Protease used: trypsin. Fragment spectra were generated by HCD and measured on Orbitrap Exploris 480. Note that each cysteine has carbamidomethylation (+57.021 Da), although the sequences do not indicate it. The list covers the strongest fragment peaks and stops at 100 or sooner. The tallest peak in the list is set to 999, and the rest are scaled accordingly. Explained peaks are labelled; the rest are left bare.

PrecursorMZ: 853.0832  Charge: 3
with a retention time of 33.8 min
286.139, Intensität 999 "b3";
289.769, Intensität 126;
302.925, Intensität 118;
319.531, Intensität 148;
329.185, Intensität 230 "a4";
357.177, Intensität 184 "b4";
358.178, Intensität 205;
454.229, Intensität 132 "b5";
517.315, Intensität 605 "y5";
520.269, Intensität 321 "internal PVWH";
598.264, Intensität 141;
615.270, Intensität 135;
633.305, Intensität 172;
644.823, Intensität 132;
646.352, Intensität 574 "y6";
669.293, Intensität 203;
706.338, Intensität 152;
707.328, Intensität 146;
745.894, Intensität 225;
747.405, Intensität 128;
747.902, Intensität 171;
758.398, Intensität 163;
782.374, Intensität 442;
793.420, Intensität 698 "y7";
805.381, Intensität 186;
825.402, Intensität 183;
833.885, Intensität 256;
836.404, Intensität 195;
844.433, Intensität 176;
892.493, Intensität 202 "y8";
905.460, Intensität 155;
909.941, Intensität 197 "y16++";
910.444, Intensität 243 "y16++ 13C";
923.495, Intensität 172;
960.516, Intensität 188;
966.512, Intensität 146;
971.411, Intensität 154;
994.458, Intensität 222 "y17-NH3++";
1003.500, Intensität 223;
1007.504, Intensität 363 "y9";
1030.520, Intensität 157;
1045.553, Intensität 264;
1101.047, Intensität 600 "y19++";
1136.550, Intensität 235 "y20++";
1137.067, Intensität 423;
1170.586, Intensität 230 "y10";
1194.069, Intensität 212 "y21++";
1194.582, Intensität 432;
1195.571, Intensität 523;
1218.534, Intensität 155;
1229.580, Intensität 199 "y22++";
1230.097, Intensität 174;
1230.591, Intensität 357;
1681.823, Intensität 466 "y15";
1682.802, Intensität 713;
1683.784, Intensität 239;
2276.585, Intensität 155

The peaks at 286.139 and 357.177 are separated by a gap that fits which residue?
The peaks are 71.038 apart, matching alanine (A) with residue mass 71.037.

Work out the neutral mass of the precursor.
Evaluating 3 × (m/z − 1.00728) gives 2556.228 Da.

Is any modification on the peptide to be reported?
Negative.

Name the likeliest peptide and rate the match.
  VADAPVWHPDVEAYDVFEGATLR (0.99)